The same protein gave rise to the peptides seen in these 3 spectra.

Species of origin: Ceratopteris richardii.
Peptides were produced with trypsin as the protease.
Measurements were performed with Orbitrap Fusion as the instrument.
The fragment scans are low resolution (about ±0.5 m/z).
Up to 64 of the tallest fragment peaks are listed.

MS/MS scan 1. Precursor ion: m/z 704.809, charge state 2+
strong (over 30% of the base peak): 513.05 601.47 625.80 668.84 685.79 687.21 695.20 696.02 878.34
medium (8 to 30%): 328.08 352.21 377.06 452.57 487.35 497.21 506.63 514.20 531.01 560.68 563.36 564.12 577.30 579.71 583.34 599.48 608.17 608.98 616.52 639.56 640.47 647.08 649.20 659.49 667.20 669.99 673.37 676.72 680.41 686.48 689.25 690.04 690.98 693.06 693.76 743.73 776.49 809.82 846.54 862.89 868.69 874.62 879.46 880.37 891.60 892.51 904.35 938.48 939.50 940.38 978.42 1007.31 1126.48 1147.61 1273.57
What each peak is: 878.34 = y7; 625.80 = y10^2; 513.05 = b5-H2O; 1007.31 = y8; 563.36 = y4; 879.46 = y7 isotope; 846.54 = b8; 377.06 = y3; 1147.61 = b10
Candidate: GTQDEPFAWDSR
Estimated confidence: 99%

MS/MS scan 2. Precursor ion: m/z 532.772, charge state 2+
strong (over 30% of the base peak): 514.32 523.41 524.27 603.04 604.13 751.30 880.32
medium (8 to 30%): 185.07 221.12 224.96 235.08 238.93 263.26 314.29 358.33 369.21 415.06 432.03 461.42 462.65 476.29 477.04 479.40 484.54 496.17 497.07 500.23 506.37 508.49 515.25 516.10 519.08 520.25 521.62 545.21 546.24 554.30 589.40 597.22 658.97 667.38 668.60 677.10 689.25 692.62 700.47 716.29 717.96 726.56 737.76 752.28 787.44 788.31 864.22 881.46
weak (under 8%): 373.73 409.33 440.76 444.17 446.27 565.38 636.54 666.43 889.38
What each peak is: 523.41 = prec-H2O^2; 880.32 = y7; 751.30 = y6; 881.46 = y7 isotope; 476.29 = y4; 589.40 = b5; 461.42 = b4; 752.28 = y6 isotope; 314.29 = b3; 185.07 = b2; 444.17 = b4-NH3; 440.76 = y7^2
Candidate: LAEFQETAR
Estimated confidence: 99%

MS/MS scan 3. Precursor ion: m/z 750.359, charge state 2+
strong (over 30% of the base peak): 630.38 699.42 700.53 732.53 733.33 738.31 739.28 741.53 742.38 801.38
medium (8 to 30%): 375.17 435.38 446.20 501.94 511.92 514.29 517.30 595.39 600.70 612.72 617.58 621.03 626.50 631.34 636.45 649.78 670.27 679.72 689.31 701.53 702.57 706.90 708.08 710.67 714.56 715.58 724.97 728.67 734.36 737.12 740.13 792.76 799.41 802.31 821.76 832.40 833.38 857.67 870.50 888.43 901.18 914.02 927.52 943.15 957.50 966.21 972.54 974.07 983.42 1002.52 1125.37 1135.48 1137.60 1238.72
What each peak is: 741.53 = prec-H2O^2; 739.28 = b6-H2O; 630.38 = y6; 706.90 = y12^2; 446.20 = y4; 517.30 = y5; 1135.48 = y10; 972.54 = y9; 740.13 = b6-H2O isotope; 375.17 = y3; 631.34 = y6 isotope; 870.50 = b7; 983.42 = b8
Candidate: SNYYDNLLAAEAR
Estimated confidence: 99%

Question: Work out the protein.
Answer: Ribonuclease (KP509_26G032900, A0A8T2RM75).

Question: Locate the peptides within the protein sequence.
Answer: GTQDEPFAWDSR (49-60), SNYYDNLLAAEAR (532-544), LAEFQETAR (954-962).

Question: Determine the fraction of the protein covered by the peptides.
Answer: They cover 34 of 988 residues (3%).